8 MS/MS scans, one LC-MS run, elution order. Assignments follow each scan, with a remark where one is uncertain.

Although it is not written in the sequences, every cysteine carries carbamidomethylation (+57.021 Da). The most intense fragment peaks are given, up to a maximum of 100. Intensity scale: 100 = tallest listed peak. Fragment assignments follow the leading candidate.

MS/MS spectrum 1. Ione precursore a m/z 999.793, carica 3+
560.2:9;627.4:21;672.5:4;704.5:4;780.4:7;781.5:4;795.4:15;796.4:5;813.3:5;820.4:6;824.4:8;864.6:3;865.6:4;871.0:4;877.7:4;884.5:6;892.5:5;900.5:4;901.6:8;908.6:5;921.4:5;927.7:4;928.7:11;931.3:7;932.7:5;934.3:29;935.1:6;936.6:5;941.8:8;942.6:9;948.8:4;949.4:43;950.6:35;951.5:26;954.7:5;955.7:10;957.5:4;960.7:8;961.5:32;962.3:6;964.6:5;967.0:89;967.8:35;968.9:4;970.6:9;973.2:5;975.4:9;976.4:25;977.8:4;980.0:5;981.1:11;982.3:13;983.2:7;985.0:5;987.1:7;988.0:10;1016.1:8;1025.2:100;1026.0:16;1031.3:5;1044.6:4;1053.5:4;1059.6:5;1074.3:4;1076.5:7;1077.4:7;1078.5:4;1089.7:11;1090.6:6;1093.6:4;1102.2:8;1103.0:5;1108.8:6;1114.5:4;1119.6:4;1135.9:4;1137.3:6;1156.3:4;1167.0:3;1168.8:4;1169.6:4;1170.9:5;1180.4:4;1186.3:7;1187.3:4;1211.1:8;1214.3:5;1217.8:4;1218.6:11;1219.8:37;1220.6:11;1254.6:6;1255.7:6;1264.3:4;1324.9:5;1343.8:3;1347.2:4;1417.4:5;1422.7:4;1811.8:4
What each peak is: y7+ 627.4 | y9+ +PA 795.4 | y15+ 1343.8 | y15++ 672.5 | y19++ 892.5 | y22++ +PPA 1025.2 | y23++ +E 1089.7 | y25++ +PY 1219.8 | y27++ +PL 1324.9 | b5+ 560.2 | b7+ +PY 820.4 | b8+ +E 949.4 | b21++ 1102.2 | y22-H2O++ 1016.1 | y21++ or y22-H3PO4++ 976.4 | p-H3PO4+++ 967.0 | y9+ M+1 796.4
Assignment: EGYPLPYEPPATDGS[Phospho]PGPTPVPAPGPGSGR (confidence 65%); or EGYPLPYEPPAT[Phospho]DGSPGPTPVPAPGPGSGR (confidence 25%)
Source protein: Disks large-associated protein 3 (Dlgap3, Q6PFD5)
Species: Mus musculus
Neutral mass: 2996.357 Da

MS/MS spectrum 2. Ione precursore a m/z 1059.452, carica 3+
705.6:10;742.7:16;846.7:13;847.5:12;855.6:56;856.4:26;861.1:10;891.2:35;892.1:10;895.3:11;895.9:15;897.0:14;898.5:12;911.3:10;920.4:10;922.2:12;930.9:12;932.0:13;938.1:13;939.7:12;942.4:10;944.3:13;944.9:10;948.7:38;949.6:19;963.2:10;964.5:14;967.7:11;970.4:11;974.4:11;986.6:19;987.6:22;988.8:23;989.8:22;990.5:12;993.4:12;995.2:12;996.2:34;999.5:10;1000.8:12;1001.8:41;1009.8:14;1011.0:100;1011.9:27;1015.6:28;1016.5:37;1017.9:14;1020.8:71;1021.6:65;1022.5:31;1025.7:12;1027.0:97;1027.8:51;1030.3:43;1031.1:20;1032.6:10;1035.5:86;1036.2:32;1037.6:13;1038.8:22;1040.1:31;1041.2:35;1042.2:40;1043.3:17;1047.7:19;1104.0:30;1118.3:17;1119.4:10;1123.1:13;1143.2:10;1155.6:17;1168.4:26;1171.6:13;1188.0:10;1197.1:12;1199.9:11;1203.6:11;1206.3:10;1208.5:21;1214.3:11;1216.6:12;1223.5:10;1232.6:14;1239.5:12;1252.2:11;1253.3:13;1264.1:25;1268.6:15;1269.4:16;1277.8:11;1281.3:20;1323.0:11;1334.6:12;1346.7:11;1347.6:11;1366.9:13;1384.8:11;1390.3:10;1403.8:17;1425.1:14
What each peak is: y15++ 742.7 | y17++ +PE 855.6 | y18++ +A 891.2 | y19++ +D 948.7 | y23++ 1232.6 | b9+ 1118.3 | b10+ +Y 1281.3 | y20++ or b18-H3PO4++ 1030.3 | p-H3PO4+++ 1027.0 | b9+ M+1 1119.4
Assignment: [Acetyl]-ASES[Phospho]DTEEFYDAPEDVHLGTGYPVGSPGK (confidence 35%); or [Acetyl]-AS[Phospho]ESDTEEFYDAPEDVHLGTGYPVGSPGK (confidence 25%); or [Acetyl]-ASESDT[Phospho]EEFYDAPEDVHLGTGYPVGSPGK (confidence 20%)
Neutral mass: 3175.334 Da

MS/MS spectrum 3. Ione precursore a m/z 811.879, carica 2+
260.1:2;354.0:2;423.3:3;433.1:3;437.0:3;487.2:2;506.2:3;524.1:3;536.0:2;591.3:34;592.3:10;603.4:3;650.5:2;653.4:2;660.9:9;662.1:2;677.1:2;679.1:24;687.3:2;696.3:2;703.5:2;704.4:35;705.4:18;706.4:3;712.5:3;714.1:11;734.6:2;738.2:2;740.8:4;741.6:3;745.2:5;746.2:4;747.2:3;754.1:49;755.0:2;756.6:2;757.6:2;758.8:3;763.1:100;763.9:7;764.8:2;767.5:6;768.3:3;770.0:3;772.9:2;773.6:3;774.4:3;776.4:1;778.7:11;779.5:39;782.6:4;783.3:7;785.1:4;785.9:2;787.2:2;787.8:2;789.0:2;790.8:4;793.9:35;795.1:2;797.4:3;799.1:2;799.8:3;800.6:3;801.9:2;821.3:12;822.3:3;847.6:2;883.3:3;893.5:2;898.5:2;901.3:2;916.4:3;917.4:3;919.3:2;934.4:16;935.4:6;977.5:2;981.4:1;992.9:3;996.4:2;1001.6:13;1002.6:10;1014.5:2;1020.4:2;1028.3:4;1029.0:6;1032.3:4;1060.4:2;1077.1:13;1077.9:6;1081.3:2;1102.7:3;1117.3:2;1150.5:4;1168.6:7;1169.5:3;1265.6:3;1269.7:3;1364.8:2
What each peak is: y2+ +LK 260.1 | y3+ +Y 423.3 | y5+ +PA 591.3 | y6+ +L 704.4 | y9+ +PSI 1001.6 | y10+ +S[Phospho] 1168.6 | y11+ +T 1269.7 | y12++ +S 679.1 | b3+ +S[Phospho]VS 354.0 | b9+ 1032.3 | y10-H2O+ 1150.5 | b4-H2O+ 437.0 | b5-H3PO4+ 524.1 | b8-H3PO4+ 821.3 | b9-H3PO4+ 934.4 | b11-H3PO4+ 1102.7 | b12-H3PO4+ 1265.6 | p-H3PO4++ 763.1 | y5+ M+1 592.3 | y6+ M+1 705.4 | b8-H3PO4+ M+1 822.3 | b9-H3PO4+ M+1 935.4 | y9+ M+1 1002.6 | y10+ M+1 1169.5
Assignment: S[Phospho]VSTS[Phospho]PSILPAYLK (confidence 85%); or SVS[Phospho]TS[Phospho]PSILPAYLK (confidence 5%)
Calculated monoisotopic mass: 1621.7406 Da
Intensity explained: 48%
Source protein: G protein-regulated inducer of neurite outgrowth 3 (Gprin3, Q8BWS5)
Species: Mus musculus
Neutral mass: 1621.743 Da
Stretches of unproven order: S1-V2, P6-I8, P10-A11, L13-K14

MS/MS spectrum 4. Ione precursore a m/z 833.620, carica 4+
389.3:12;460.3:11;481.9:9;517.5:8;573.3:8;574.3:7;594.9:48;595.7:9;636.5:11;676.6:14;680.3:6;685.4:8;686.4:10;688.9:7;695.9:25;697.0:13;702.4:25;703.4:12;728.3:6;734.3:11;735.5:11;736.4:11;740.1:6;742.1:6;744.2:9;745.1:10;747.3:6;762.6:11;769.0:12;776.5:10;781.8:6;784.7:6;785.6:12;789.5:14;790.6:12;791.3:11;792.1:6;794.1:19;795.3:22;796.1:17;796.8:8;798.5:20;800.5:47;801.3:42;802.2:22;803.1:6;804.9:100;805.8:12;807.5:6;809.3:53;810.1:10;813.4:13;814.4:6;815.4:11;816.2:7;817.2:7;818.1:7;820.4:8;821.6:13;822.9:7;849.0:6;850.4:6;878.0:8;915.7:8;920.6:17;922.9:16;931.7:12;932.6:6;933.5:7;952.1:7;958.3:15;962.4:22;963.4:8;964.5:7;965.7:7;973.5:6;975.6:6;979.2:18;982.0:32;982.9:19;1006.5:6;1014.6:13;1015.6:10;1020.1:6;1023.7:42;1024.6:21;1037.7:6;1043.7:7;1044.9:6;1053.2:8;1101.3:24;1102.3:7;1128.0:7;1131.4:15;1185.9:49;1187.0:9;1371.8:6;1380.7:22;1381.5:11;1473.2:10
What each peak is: y3+ +LEK 389.3 | y5+ +LA 573.3 | y6+ +E 702.4 | y8+ +ME 962.4 | y8++ 481.9 | y10++ +PE 594.9 | y16++ 979.2 | y18++ +PF 1101.3 | b10+ 1131.4 | b13++ +PFL 745.1 | b16++ +EDE 931.7 | b17++ +T 982.0 | b20++ +T[Phospho]PE 1185.9 | y7-H2O+ 813.4 | y11-H3PO4++ 636.5 | b10-H3PO4++ 517.5 | b13-H3PO4++ 695.9 | b18-H3PO4++ 1023.7 | y4+ or b9-H3PO4++ 460.3 | y11++ or y6-NH3+ 685.4 | y13++ or b14-H2O++ 800.5 | p-H3PO4++++ 809.3 | y6+ M+1 703.4 | y8+ M+1 963.4
Assignment: KLES[Phospho]PPPSTNPFLEDETT[Phospho]PEMEELALEK (confidence 65%); or KLESPPPS[Phospho]TNPFLEDETT[Phospho]PEMEELALEK (confidence 15%); or KLESPPPST[Phospho]NPFLEDETT[Phospho]PEMEELALEK (confidence 10%)
Source protein: Vacuolar protein sorting-associated protein 53 homolog (Vps53, Q8CCB4)
Species: Mus musculus
Neutral mass: 3330.451 Da

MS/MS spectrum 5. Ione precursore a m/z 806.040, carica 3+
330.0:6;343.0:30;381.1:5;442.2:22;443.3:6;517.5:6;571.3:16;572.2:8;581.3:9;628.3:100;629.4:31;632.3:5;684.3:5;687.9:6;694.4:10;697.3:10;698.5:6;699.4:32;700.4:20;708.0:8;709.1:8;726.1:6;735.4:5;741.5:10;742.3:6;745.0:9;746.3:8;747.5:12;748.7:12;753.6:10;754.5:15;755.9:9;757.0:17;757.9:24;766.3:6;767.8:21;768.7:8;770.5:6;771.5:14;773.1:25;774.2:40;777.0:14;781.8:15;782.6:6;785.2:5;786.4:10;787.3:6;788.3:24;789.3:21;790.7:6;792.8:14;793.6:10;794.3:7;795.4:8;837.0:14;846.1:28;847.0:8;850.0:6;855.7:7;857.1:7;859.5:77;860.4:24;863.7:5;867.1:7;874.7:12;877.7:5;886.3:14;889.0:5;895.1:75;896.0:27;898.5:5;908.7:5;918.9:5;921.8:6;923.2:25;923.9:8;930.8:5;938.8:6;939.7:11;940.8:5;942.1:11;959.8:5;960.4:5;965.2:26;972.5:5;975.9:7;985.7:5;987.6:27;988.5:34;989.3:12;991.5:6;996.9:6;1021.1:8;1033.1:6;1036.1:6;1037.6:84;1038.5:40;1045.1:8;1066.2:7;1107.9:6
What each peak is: y3+ +PAR 343.0 | y4+ +V 442.2 | y5+ +E 571.3 | y6+ +G 628.3 | y7+ +A 699.4 | y15++ 771.5 | b7+ 788.3 | b16++ 859.5 | b17++ +A 895.1 | b20++ +GEV 1037.6 | b14-H3PO4++ 697.3 | b17-H3PO4++ 846.1 | y4+ M+1 443.3 | y5+ M+1 572.2 | y6+ M+1 629.4
Assignment: T[Phospho]ALPTS[Phospho]GSSTGELELLAGEVPAR (confidence 20%); or TALPT[Phospho]S[Phospho]GSSTGELELLAGEVPAR (confidence 15%); or T[Phospho]ALPT[Phospho]SGSSTGELELLAGEVPAR (confidence 10%); or T[Phospho]ALPTSGS[Phospho]STGELELLAGEVPAR (confidence 10%)
Neutral mass: 2415.098 Da

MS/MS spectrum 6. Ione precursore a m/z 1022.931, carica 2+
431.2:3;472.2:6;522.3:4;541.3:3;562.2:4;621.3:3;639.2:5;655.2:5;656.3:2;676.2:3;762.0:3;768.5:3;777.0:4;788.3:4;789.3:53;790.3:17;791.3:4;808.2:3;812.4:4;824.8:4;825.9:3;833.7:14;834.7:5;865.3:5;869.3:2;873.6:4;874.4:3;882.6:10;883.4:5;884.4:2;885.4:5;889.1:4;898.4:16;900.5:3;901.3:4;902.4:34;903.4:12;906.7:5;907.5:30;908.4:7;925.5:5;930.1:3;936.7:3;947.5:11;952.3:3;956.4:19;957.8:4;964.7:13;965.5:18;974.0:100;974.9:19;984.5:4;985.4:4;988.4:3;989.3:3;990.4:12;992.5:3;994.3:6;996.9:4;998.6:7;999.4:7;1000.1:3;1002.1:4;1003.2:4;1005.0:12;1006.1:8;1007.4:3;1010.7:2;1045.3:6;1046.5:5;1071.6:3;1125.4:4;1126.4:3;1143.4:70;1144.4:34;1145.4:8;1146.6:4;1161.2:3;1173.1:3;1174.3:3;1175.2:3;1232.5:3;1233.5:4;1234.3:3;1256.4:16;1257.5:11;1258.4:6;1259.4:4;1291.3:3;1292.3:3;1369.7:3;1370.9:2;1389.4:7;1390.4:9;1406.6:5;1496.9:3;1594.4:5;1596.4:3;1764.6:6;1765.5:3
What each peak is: y4+ 472.2 | y5+ +S[Phospho] 639.2 | y7+ +PE 865.3 | y9+ +PT[Phospho] 1143.4 | y10+ +L 1256.4 | y11+ +L 1369.7 | b3+ +[Acetyl]-MQE 431.2 | b4+ +M 562.2 | b5+ +N 676.2 | b6+ +L 789.3 | b7+ +L 902.4 | b8+ +P 999.4 | b11+ +T[Phospho]PE 1406.6 | y5-H3PO4+ 541.3 | y5-H2O+ 621.3 | y9-H3PO4+ 1045.3 | y9-H2O+ 1125.4 | b7-NH3+ 885.4 | p-H3PO4++ 974.0 | b6+ M+1 790.3 | b7+ M+1 903.4 | y9+ M+1 1144.4 | y10+ M+1 1257.5
Assignment: [Acetyl]-MQEMNLLPT[Phospho]PES[Phospho]PVTR (confidence 90%); or [Acetyl]-MQEMNLLPT[Phospho]PESPVT[Phospho]R (confidence 5%)
Calculated monoisotopic mass: 2043.8448 Da
Intensity explained: 49%
Source protein: 26S proteasome regulatory subunit 6A (Psmc3, O88685)
Species: Mus musculus
Neutral mass: 2043.847 Da
Stretches of unproven order: M1-E3, P10-E11, P13-R16

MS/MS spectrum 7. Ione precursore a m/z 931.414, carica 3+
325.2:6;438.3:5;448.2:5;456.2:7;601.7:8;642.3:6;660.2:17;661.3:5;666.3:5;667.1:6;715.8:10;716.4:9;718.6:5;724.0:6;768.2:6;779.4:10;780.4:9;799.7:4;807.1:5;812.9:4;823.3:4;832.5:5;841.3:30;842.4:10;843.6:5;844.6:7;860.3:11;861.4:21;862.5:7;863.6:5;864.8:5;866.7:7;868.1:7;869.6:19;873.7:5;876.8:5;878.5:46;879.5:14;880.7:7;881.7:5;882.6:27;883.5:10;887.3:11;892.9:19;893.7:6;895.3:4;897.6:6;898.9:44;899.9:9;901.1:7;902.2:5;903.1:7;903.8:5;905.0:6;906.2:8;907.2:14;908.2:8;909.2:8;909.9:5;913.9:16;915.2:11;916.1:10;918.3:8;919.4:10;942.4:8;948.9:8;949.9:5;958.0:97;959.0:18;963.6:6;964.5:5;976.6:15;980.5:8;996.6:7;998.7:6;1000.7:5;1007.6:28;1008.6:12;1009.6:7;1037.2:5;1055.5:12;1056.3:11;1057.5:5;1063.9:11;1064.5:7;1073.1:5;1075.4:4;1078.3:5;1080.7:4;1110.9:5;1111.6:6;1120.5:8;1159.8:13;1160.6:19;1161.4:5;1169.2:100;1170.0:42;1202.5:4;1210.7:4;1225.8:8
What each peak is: y4+ 448.2 | y6+ +PD 660.2 | y7+ +T[Phospho] 841.3 | y8+ +T 942.4 | y9+ +L 1055.5 | y10+ +F 1202.5 | y10++ 601.7 | y15++ 907.2 | y16++ +T 958.0 | y17++ +V 1007.6 | y18++ +L 1063.9 | y20++ +PL 1169.2 | y21++ +I 1225.8 | b4+ 456.2 | b6+ +PL 666.3 | b7+ +L 779.4 | b8+ +V 878.5 | b15++ 869.6 | b17++ +LT 976.6 | b3-H2O+ 325.2 | b4-H2O+ 438.3 | b8-NH3+ 861.4 | p-H3PO4+++ 898.9 | y6+ M+1 661.3 | y7+ M+1 842.4 | b8-NH3+ M+1 862.5 | b8+ M+1 879.5
Assignment: ENVIPLLVTSNS[Phospho]DQFLTT[Phospho]PDGDEK (confidence 65%); or ENVIPLLVTS[Phospho]NSDQFLTT[Phospho]PDGDEK (confidence 20%); or ENVIPLLVT[Phospho]SNSDQFLTT[Phospho]PDGDEK (confidence 10%)
Source protein: Transmembrane anterior posterior transformation protein 1 (Tapt1, Q4VBD2)
Species: Mus musculus
Neutral mass: 2791.220 Da

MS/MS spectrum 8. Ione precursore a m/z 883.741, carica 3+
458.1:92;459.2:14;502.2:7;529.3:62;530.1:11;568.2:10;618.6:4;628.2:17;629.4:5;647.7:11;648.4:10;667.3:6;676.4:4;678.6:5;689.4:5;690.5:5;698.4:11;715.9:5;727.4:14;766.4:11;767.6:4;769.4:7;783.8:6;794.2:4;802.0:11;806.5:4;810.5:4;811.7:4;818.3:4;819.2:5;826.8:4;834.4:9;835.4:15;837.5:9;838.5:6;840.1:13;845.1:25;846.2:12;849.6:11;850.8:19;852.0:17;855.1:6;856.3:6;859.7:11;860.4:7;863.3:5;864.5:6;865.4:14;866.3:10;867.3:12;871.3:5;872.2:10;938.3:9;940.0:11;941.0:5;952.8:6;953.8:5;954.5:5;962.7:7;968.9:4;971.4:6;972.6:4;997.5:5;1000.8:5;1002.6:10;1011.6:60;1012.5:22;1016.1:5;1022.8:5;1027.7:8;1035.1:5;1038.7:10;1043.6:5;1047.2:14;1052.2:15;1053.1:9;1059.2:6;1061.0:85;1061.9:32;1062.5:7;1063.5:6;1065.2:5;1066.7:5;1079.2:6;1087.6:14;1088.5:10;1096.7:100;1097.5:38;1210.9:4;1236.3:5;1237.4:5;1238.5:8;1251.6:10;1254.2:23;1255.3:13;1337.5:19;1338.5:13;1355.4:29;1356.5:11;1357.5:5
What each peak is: y4+ 458.1 | y5+ +A 529.3 | y6+ +V 628.2 | y7+ +V 727.4 | y9+ +DE 971.4 | y12++ +PLL 647.7 | y13++ +T 698.4 | b12+ 1355.4 | b15++ +PLL 840.1 | b18++ +DEV 1011.6 | b19++ +V 1061.0 | b20++ +A 1096.7 | b12-H2O+ 1337.5 | b20-H2O++ 1087.6 | y4+ M+1 459.2 | y5+ M+1 530.1 | y9+ M+1 972.6 | b12-H2O+ M+1 1338.5 | b12+ M+1 1356.5
Assignment: TGLCS[Phospho]PEDNSLTPLLDEVVAPEGR (confidence 50%); or TGLCSPEDNS[Phospho]LTPLLDEVVAPEGR (confidence 30%); or T[Phospho]GLCSPEDNSLTPLLDEVVAPEGR (confidence 5%)
Source protein: Protein FAM171A2 (Fam171a2, A2A699)
Species: Mus musculus
Neutral mass: 2648.201 Da

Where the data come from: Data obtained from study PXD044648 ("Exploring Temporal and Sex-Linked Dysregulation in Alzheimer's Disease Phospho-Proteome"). Sample source (organism): Mus musculus. Sample conditions: material: hippocampus; time: 9 months of age; extract: TiO2-enriched phosphopeptides. The proteins had been digested by trypsin. Spectra were acquired by CID fragmentation; the instrument was LTQ Orbitrap Elite. MS2 resolution: low (0.5 m/z tolerance).